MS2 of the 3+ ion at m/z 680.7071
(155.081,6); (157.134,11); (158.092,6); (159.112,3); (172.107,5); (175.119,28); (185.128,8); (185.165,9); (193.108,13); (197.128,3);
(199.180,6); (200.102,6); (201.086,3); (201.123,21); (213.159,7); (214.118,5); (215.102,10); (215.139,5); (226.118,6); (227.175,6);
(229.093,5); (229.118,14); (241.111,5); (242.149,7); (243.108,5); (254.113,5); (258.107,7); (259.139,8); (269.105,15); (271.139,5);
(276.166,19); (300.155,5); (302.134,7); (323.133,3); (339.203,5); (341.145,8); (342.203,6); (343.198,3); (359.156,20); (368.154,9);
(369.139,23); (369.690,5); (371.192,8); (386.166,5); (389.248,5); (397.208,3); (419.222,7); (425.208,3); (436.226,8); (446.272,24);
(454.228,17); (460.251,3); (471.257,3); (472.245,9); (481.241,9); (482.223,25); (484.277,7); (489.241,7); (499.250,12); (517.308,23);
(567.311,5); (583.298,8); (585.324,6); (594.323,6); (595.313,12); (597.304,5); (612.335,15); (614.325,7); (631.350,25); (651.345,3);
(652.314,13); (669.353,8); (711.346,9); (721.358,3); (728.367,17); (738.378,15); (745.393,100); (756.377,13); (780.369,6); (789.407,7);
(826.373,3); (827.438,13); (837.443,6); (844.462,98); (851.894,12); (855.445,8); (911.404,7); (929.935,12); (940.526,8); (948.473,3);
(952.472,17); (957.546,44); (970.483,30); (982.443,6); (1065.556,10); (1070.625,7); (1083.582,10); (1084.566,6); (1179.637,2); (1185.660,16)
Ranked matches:
* QAADLLGSVDILVNNAGITR: confident
Modifications: none
Precursor error: -0.8 ppm
Explained intensity: 74%
Bonds covered: 17 of 19
Observed mass: 2039.099 Da
What each peak is: 175.12 is y_1; 276.17 is y_2; 389.25 is y_3; 446.27 is y_4; 517.31 is y_5; 631.35 is y_6; 745.39 is y_7; 844.46 is y_8; 957.55 is y_9; 1070.63 is y_10; 1185.66 is y_11; 200.10 is b_2; 271.14 is b_3; 386.17 is b_4; 499.25 is b_5; 612.34 is b_6; 669.35 is b_7; 970.48 is b_10; 158.09 is y_1-NH3; 259.14 is y_2-NH3; 614.33 is y_6-NH3; 728.37 is y_7-NH3; 827.44 is y_8-NH3; 940.53 is y_9-NH3; 254.11 is b_3-NH3; 368.15 is b_4-H2O; 369.14 is b_4-NH3; 481.24 is b_5-H2O; 482.22 is b_5-NH3; 594.32 is b_6-H2O; 595.31 is b_6-NH3; 651.35 is b_7-H2O; 738.38 is b_8-H2O; 837.44 is b_9-H2O; 952.47 is b_10-H2O; 1065.56 is b_11-H2O; 172.11 is a_2; 471.26 is a_5; 185.17 is internal LV-CO; 197.13 is internal IT-H2O; 199.18 is internal LL-CO; 201.12 is internal DL-CO; 213.16 is internal LV; 214.12 is internal VN; 215.10 is internal VD; 215.14 is internal IT; 227.18 is internal LL; 229.09 is internal NN; 229.12 is internal DL; 242.15 is internal AGI; 243.11 is internal NAG; 258.11 is internal AAD; 300.16 is internal ADL; 302.13 is internal SVD; 342.20 is internal DLL; 343.20 is internal AGIT; 359.16 is internal GSVD; 371.19 is internal AADL

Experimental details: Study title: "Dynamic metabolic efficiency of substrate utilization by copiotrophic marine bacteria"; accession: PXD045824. Species in the dataset: Alteromonas macleodii and Ruegeria pomeroyi DSS-3. Experimental condition: strain: DSS-3; material: cells; medium: acetate. The digestion used trypsin. The measurements were made on Orbitrap Fusion.